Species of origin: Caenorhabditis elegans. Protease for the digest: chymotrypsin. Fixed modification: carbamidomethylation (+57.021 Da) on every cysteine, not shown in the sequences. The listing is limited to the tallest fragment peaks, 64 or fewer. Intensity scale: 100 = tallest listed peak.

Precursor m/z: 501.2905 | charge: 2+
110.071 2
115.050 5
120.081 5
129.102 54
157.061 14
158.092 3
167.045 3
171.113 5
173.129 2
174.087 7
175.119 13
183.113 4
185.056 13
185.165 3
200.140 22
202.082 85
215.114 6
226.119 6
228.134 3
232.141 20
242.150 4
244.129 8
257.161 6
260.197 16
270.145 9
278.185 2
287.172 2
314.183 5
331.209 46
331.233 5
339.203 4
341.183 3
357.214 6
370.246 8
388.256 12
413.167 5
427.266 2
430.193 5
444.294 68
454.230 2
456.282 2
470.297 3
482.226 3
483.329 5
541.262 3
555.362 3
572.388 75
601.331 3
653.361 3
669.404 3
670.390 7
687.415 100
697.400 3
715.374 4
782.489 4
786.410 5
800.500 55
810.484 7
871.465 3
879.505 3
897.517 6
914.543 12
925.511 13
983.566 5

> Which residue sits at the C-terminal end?
R (arginine).

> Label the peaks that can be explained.
y1 175.12 | y2 232.14 | y3 331.21 | y4 444.29 | y5 572.39 | y6 687.42 | y7 800.50 | y8 914.54 | b2 202.08 | b4 430.19 | y1-NH3 158.09 | y2-NH3 215.11 | y3-NH3 314.18 | y4-NH3 427.27 | y5-NH3 555.36 | y5-NH3 2+ 278.19 | y6-H2O 669.40 | y6-NH3 670.39 | y7-H2O 782.49 | y8-NH3 897.52 | b2-NH3 185.06 | b4-NH3 413.17 | b5-NH3 541.26 | b6-H2O 653.36 | a2 174.09 | a3 287.17 | int(NL-CO) 200.14 | int(NL) 228.13 | int(DK) 244.13 | int(LDK) 357.21 | int(DKIV) 456.28 | int(LDKI) 470.30

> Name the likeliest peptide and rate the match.
SNLDKIVGR, firm, 99%

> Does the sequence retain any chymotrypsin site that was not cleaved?
After L3; 1 in total.

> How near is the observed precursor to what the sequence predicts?
Theoretical m/z = 501.2905, thus error = -0.1 ppm.

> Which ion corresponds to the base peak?
Assignment for m/z 687.415: y6, i.e. the last 6 residues (DKIVGR), charge 1+.